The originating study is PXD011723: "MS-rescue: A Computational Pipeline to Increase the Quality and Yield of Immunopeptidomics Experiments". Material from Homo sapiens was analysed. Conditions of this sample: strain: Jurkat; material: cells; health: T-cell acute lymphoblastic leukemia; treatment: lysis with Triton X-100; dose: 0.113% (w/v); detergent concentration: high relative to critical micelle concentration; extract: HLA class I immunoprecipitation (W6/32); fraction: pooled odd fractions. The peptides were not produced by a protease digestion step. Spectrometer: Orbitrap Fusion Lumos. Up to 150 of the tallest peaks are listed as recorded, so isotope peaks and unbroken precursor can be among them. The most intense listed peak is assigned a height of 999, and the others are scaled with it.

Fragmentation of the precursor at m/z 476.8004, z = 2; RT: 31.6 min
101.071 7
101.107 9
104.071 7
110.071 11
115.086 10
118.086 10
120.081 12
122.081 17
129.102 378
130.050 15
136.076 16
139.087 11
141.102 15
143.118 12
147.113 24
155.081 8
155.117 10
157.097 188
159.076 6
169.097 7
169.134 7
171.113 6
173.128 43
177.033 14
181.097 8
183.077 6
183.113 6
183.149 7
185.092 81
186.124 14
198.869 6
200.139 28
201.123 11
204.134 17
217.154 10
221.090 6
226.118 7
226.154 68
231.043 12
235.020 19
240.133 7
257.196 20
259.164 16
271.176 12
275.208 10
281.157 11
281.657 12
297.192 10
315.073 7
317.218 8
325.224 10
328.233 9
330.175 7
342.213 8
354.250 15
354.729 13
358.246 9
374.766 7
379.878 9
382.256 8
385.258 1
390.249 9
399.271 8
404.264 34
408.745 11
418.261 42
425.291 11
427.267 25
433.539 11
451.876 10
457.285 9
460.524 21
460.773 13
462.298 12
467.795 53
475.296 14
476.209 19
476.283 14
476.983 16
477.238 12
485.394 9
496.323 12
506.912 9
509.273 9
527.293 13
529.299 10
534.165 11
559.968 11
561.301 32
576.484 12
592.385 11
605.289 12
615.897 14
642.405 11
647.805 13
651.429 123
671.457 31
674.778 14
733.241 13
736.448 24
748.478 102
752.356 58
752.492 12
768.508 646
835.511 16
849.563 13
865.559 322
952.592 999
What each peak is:
m/z 952.592: precursor
m/z 768.508: y7
m/z 865.559: y8
m/z 157.097: a2
m/z 651.429: PKRGLV internal
m/z 185.092: b2
m/z 467.795: precursor-H2O²⁺
m/z 418.261: b8²⁺
m/z 671.457: y6
m/z 736.448: b7
m/z 835.511: b8
m/z 118.086: y1
m/z 217.154: y2
m/z 101.107: K immonium
m/z 382.256: PKR internal
Peptide: SPPKRGLVV
Confidence: secure
Close rivals: n/a
Mods: none; Calculated monoisotopic mass: 951.5866 Da; Error: -0.3 ppm; Protein: KICSTOR complex protein kaptin (KPTN, Q9Y664); Protein's organism: Homo sapiens; Neutral mass: 951.586 Da